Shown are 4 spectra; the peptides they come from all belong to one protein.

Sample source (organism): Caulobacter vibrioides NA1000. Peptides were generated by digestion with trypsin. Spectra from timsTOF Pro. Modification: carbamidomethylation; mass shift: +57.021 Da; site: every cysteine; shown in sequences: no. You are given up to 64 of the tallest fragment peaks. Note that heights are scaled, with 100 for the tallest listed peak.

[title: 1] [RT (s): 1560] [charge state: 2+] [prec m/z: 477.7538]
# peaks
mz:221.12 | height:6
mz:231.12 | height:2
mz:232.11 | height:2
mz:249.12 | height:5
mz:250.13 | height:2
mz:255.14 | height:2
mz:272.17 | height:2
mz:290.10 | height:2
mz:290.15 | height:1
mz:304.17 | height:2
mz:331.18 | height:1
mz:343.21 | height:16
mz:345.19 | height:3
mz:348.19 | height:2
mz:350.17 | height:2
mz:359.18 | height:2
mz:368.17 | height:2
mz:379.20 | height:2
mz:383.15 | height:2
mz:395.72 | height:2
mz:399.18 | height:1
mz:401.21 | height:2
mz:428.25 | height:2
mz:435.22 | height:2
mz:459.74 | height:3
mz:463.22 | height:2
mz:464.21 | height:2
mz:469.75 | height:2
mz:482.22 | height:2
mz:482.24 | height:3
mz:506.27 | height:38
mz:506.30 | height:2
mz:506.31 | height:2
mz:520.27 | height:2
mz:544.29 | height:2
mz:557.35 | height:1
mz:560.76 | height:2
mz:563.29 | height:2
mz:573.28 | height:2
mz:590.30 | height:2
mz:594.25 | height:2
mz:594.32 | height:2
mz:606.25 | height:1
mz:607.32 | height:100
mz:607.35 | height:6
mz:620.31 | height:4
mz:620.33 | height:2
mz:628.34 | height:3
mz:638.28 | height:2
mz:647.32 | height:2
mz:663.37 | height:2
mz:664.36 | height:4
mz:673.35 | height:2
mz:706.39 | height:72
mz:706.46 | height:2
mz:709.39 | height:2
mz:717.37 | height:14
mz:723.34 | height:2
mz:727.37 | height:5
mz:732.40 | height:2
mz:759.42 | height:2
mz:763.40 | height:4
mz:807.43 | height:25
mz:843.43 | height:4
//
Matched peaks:
- y2+, 272.17
- y3+, 343.21
- y4+, 506.27
- y5+, 607.32
- y6+, 706.39
- y7+, 807.43
- b2+, 249.12
- b3+, 348.19
- y2-NH3+, 255.14
- y5-NH3+, 590.30
- y6-NH3++, 345.19
- a2+, 221.12
- internal VTYA, 435.22
Peptide: FTVTYAPR
ID confidence: 0.99

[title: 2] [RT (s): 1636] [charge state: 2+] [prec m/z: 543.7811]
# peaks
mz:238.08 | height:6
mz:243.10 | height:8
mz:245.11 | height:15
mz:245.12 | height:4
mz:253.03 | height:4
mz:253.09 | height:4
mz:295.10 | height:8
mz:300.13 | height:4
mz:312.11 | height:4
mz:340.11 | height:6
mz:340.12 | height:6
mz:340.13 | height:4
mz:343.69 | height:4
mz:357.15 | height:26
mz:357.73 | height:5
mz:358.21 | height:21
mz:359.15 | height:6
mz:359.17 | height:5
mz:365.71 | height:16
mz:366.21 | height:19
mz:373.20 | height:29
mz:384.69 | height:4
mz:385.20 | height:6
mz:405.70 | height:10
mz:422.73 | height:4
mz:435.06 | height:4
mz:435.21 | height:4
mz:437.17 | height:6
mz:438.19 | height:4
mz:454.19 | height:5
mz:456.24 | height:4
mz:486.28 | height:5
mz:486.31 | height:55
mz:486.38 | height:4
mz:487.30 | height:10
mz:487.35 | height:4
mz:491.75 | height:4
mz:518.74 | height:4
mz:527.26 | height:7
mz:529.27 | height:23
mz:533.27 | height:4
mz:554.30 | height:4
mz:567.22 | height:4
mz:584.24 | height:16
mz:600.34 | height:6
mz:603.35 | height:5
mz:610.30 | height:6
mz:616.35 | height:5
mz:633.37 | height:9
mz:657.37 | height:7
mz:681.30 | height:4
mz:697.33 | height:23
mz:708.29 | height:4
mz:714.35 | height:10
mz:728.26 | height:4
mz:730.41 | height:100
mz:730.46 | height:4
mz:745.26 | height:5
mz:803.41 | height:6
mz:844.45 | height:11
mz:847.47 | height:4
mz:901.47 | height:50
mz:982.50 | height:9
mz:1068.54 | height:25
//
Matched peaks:
- y2+, 245.11
- y3+, 373.20
- y4+, 486.28
- y5+, 633.37
- y6+, 730.41
- y6++, 365.71
- y7+, 844.45
- y7++, 422.73
- y8+, 901.47
- b3+, 243.10
- b4+, 357.15
- b5+, 454.19
- b7+, 714.35
- b4-NH3+, 340.12
- b5-NH3+, 437.17
- b6-NH3+, 584.24
- b7-NH3+, 697.33
- internal PFL, 358.21
- internal NPF, 359.17
- internal PFLK, 486.31
Peptide: NAGNPFLKPE
ID confidence: 0.99

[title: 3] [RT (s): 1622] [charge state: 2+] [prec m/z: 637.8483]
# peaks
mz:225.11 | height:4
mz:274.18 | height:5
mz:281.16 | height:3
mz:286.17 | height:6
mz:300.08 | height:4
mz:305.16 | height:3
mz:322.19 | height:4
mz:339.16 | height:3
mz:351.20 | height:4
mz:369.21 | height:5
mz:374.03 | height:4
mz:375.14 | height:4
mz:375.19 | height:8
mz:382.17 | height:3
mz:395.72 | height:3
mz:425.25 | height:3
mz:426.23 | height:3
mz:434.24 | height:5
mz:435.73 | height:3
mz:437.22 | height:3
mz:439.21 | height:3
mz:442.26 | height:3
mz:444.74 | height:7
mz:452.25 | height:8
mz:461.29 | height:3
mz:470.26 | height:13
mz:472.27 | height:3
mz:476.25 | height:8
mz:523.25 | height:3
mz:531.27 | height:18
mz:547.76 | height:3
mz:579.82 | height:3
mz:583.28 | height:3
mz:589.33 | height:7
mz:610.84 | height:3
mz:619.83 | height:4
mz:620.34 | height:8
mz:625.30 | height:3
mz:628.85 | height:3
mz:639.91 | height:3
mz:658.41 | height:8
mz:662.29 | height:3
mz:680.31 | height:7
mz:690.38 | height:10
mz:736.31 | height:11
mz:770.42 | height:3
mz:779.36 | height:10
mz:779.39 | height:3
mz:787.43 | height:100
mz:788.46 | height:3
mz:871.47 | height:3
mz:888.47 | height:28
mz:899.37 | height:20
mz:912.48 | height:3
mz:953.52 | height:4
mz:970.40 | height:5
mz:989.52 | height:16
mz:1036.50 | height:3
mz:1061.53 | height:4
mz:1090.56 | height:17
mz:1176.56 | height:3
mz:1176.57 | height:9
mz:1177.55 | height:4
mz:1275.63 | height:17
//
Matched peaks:
- y2+, 274.18
- y4+, 476.25
- y5+, 589.33
- y6+, 690.38
- y7+, 787.43
- y8+, 888.47
- y8++, 444.74
- y9+, 989.52
- y10+, 1090.56
- b3+, 286.17
- y7-NH3+, 770.42
- y8-H2O++, 435.73
- b4-H2O+, 369.21
- b5-H2O+, 470.26
- p-H2O++, 628.85
Peptide: AITTTPTISDVR
ID confidence: 0.99

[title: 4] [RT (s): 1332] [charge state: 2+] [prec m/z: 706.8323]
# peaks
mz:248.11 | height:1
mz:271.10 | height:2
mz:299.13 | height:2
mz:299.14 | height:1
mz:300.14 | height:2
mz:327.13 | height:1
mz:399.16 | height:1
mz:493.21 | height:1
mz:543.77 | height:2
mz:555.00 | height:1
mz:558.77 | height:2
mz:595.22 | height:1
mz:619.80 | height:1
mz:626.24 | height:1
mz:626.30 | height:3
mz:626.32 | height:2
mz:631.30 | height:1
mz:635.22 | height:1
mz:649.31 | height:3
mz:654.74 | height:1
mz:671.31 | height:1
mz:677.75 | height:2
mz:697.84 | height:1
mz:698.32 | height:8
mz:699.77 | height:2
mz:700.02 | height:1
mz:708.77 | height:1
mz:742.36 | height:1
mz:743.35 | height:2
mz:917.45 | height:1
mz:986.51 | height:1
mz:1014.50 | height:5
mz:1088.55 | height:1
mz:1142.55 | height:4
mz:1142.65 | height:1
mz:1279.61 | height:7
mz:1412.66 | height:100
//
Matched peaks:
- y2+, 271.10
- y3+, 399.16
- y6+, 742.36
- y9++, 543.77
- b2+, 327.13
- b5+, 671.31
- b8+, 1014.50
- b9+, 1142.55
- b10+, 1279.61
- b10-H2O++, 631.30
- a2+, 299.14
- p-H2O++, 697.84
- p-NH3++, 698.32
- p+, 1412.66
Peptide: YYSTRPFVQHD
ID confidence: 0.99

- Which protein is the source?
  TonB-dependent outer membrane receptor ChvT (chvT, A0A0H3CCA6).

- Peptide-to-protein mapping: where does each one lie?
  AITTTPTISDVR (462-473), NAGNPFLKPE (820-829), YYSTRPFVQHD (1031-1041), FTVTYAPR (1042-1049).

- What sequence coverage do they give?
  Together they cover 41 out of 1093 residues (4%).